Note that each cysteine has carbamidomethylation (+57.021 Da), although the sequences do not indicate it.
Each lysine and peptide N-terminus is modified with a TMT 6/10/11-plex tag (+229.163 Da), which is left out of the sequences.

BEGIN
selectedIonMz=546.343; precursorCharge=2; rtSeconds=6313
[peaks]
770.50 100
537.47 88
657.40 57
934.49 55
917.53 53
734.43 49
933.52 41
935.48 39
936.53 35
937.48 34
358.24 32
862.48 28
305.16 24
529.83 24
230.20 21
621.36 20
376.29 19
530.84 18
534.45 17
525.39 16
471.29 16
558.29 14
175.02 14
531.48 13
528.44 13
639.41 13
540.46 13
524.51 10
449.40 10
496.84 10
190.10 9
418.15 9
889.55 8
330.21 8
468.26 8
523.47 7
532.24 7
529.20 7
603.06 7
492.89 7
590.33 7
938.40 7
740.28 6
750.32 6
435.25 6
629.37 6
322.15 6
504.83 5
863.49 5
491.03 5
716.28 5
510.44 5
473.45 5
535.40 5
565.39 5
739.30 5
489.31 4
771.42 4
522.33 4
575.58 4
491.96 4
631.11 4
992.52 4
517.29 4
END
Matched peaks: 175.02 y1 +R; 322.15 y2 +F; 435.25 y3 +L; 534.45 y4 +V; 621.36 y5 +S; 734.43 y6 +L; 358.24 b1 +Q; 471.29 b2 +L; 558.29 b3 +S; 657.40 b4 +V; 770.50 b5 +L; 917.53 b6 +F; 305.16 y2-NH3; 418.15 y3-NH3; 517.29 y4-NH3; 540.46 b3-H2O; 639.41 b4-H2O; 330.21 a1; 629.37 a4; 889.55 a6; 537.47 precursor-H2O++; 535.40 y4 isotope; 771.42 b5 isotope
Assignment: QLSVLFR
Conf.: near certain, 99%
Modifications: only the fixed ones | Molecular formula: C48[13C]4H87N12[15N]O12 | Bond coverage: 6 of 6 | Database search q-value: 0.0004 | From protein: Mediator of RNA polymerase II transcription subunit 30 (MED30, Q96HR3) | Location: 84-90 | Protein's organism: Homo sapiens | Measured neutral mass: 1090.671 Da

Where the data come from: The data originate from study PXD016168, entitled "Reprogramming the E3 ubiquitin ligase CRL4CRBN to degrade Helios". Sample from Homo sapiens. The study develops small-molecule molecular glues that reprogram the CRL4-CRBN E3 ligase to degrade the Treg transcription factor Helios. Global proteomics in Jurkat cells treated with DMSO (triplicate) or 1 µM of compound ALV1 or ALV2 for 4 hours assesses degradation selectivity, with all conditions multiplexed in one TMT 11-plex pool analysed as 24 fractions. The sample: run type: fraction series; strain: Jurkat; material: cells; health: T-cell acute lymphoblastic leukemia cell line; time: 4 hours; tmt channels: vehicle (DMSO) x3, ALV1 1 µM, ALV2 1 µM; fraction: 4. Protease for the digest: trypsin. Mass spectrometer Orbitrap Fusion Lumos, fragmentation CID. Fragment tolerance: 0.5 m/z.